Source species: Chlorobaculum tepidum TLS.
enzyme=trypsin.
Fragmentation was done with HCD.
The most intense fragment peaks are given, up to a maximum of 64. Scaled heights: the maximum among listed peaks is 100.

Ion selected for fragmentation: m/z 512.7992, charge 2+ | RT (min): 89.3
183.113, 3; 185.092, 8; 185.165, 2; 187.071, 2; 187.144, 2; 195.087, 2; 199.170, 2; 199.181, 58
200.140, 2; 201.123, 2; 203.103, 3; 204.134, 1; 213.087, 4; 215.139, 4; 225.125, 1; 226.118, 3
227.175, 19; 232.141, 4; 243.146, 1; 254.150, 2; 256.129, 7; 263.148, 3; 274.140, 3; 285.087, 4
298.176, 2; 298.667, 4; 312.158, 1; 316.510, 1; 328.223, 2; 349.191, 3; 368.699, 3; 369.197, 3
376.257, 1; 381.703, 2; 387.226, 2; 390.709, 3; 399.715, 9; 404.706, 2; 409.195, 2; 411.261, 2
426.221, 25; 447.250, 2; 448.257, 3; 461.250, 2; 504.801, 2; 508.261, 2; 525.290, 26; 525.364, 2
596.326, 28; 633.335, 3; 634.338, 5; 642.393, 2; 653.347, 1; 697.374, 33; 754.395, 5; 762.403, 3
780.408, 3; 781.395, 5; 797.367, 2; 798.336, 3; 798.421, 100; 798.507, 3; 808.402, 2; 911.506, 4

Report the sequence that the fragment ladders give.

For the precursor at m/z 512.7992 in charge state 2+, the neutral mass is 1023.584 Da.

With water plus a proton (19.018) as the starting point, the y ladder from the C-terminus reads:
y2 232.141: +213.123 = a gap consistent with G + R, or N + V
y3 369.197: +137.056 = H
y4 426.221: +57.024 = G
y5 525.290: +99.069 = V
y6 596.326: +71.036 = A
y7 697.374: +101.048 = T
y8 798.421: +101.047 = T
y9 911.506: +113.085 = L/I
Step from the last y ion to MH+: 113.09 = L/I

b ladder (N-terminus first), start = proton (1.007):
b2 227.175: +226.168 = tentatively L/I + L/I
b3 328.223: +101.048 = T

These steps get as far as LLTTAVGH[213.123], leaving the gaps open. L = Leu or Ile.

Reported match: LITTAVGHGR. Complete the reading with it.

GR accounts for the 213.123 gap (calc. 213.123).
Its calculated mass is 1023.583 Da, and the precursor gives 1023.584.

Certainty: 0.99
Labelled peaks: 185.092 int(TT-H2O) | 187.144 int(IT-CO) | 195.087 int(GH) | 199.181 a2 | 203.103 int(TT) | 215.139 int(IT) | 227.175 b2 | 232.141 y2 | 256.129 int(TTA-H2O) | 263.148 y5^2+ | 274.140 int(TTA) | 298.667 y6^2+ | 328.223 b3 | 349.191 y7^2+ | 369.197 y3 | 387.226 int(ITTA) | 390.709 y8-H2O^2+ | 399.715 y8^2+ | 409.195 y4-NH3 | 411.261 b4-H2O | 426.221 y4 | 447.250 y9-H2O^2+ | 508.261 y5-NH3 | 525.290 y5 | 596.326 y6 | 697.374 y7 | 780.408 y8-H2O | 781.395 y8-NH3 | 798.421 y8 | 911.506 y9